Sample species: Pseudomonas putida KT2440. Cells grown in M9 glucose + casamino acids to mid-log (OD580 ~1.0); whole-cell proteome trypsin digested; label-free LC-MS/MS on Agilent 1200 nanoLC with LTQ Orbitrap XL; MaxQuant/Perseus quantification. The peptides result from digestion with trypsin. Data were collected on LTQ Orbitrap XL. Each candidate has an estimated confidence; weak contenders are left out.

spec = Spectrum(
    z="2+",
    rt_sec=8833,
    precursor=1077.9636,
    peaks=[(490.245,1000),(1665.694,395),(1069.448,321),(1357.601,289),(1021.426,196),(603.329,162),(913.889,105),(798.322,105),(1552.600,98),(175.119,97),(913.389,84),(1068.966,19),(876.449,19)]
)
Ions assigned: 175.119 y1 +R, 490.245 y4 +PSM, 603.329 y5 +I, 876.449 y7 +C(+57.02)I, 1357.601 y11, 913.389 y15++, 1021.426 y17++ +SE, 798.322 b7, 1552.600 b13, 1665.694 b14 +I, 1068.966 parent-H2O++, 1069.448 parent-NH3++, 913.889 y15++ M+1
Likeliest peptide: ISEGC(+57.02)NHSC(+57.02)SFC(+57.02)IIPSMR
Estimated confidence: very likely
Modifications: carbamidomethylation on C5, carbamidomethylation on C9 and carbamidomethylation on C12 | Calculated monoisotopic mass: 2153.9115 Da | Precursor mass error: +0.5 ppm | Cleavages seen: 7 of 17 | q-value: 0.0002 | Protein match: Ribosomal protein uS12 methylthiotransferase RimO (rimO, Q88NL0) | Organism: Pseudomonas putida